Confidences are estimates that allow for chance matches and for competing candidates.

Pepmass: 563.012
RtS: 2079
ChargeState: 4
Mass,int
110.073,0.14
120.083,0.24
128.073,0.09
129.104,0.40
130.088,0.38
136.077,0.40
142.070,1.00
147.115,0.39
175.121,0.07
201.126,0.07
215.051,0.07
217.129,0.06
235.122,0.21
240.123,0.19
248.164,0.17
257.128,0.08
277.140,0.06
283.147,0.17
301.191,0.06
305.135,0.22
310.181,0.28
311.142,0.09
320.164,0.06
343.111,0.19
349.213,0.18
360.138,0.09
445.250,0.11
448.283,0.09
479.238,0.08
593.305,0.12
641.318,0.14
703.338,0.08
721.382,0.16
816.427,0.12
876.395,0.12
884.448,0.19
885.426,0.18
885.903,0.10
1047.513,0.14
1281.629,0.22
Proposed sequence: [Acetyl]-SHREC[Carbamidomethyl]QQPHYYGSEVTTK (confidence 90%)
Modified residues: acetylation on the N-terminus and carbamidomethylation on C5; Elemental formula: C95H141N29O33S; Calculated mass: 2247.9967 Da; Matched intensity: 41%; Backbone bonds with an ion: 8 of 17; Source protein: Urokinase-type plasminogen activator (PLAU, P00749); Measured neutral mass: 2248.019 Da; Stretches of unproven order: S1-Q7, P8-H9, G12-E14
Fragment assignments: 147.12: y1 | 248.16: y2 | 349.21: y3 | 448.28: y4 | 721.38: y7 | 884.45: y8 | 1047.51: y9 | 1281.63: y11 | 641.32: y11^2 | 129.10: y1-18 | 130.09: y1-17 | 110.07: immonium H | 136.08: immonium Y

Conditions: Species sampled: Homo sapiens. Fragmentation mode: HCD.